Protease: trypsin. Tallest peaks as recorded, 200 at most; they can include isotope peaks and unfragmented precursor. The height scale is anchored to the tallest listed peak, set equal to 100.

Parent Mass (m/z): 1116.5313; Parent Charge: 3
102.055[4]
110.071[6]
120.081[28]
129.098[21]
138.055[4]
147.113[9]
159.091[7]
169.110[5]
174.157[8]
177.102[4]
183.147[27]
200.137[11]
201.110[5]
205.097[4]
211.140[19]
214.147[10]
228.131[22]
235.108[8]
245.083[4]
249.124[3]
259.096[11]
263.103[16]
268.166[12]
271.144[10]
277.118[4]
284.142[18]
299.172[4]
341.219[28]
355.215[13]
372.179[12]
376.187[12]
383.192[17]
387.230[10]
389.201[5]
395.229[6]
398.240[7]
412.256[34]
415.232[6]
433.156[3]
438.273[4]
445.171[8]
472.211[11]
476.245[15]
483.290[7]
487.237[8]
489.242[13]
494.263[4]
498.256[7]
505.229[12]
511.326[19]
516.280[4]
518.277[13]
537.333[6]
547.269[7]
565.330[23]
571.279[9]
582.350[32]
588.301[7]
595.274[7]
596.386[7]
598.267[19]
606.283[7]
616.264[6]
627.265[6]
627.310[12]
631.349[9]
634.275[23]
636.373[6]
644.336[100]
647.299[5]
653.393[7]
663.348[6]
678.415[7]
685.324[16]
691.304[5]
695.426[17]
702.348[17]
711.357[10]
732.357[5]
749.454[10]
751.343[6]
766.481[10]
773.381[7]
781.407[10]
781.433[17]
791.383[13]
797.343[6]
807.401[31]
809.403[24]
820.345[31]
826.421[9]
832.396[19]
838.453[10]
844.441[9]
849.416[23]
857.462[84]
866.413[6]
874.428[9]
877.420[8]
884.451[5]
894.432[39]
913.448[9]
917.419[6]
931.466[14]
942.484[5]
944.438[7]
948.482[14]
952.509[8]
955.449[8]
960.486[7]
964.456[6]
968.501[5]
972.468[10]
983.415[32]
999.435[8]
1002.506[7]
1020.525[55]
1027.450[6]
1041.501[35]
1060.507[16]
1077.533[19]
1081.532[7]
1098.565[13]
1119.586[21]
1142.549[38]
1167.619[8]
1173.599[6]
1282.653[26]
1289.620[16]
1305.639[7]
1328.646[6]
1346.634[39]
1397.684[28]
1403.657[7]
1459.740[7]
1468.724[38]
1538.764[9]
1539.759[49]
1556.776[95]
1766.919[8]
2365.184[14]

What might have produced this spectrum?
DFIEEWYPEGVSEPLPLGFTFSYPASQNK
Match confidence: firm, 99%

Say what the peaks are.
147.113,y1+
476.245,y4+
644.336,y6+
807.401,y7+
894.432,y8+
1041.501,y9+
1142.549,y10+
1289.620,y11+
1346.634,y12+
1556.776,y14+
1766.919,y16+
948.482,y17++
2365.184,y22+
263.103,b2+
376.187,b3+
505.229,b4+
634.275,b5+
820.345,b6+
983.415,b7+
627.310,y6-NH3+
1538.764,y14-H2O+
1539.759,y14-NH3+
826.421,y15-H2O++
616.264,b5-H2O+
235.108,a2+
268.166,internal PLG
372.179,internal IEE
383.192,internal PEGV
415.232,internal PLGF
445.171,internal EEW
516.280,internal PLGFT
663.348,internal PLGFTF
102.055,Imm-E
120.081,Imm-F
159.091,Imm-W

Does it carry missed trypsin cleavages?
Missed sites: 0.

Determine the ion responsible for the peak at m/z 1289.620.
You are looking at y11+ at m/z 1289.620, which corresponds to the last 11 residues (FTFSYPASQNK), charge 1+.

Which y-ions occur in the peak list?
y1, y4, y6, y7, y8, y9, y10, y11, y12, y14, y16, y17 and y22.

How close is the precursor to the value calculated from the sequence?
m/z (calc) = 1116.5310; error = +0.3 ppm.